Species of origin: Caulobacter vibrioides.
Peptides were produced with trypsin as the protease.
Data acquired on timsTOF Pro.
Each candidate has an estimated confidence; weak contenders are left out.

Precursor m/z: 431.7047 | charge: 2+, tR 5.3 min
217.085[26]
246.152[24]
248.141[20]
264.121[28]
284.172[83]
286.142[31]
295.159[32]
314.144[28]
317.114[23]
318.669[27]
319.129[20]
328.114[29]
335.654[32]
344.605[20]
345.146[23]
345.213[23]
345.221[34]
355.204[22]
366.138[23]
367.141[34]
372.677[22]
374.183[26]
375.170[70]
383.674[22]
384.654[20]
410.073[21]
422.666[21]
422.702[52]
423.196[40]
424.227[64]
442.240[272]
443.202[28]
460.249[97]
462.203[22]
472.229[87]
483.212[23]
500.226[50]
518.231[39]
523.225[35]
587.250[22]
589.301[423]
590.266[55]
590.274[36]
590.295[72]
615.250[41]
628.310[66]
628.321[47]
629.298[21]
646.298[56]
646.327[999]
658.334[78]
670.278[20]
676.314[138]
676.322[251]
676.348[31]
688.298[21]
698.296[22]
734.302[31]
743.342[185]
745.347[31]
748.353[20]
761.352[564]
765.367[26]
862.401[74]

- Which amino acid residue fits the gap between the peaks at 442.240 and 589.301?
  The distance between the peaks is 147.061, which fits the residue mass of phenylalanine (F), 147.068.

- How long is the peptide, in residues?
  Number of residues: 8.

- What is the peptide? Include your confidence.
  TDGFSAHK
Match probability: 99%

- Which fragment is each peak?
  217.085: b2+
284.172: y2+
295.159: y5++
355.204: y3+
422.702: precursor-H2O++
423.196: precursor-NH3++
424.227: y4-H2O+
442.240: y4+
443.202: internal-FSAH
589.301: y5+
628.321: y6-H2O+
629.298: y6-NH3+
646.327: y6+
698.296: b7-H2O+
743.342: y7-H2O+
761.352: y7+
862.401: precursor+

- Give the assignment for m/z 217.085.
  The ion at m/z 217.085 is b2+, corresponding to the first 2 residues (TD), charge 1+.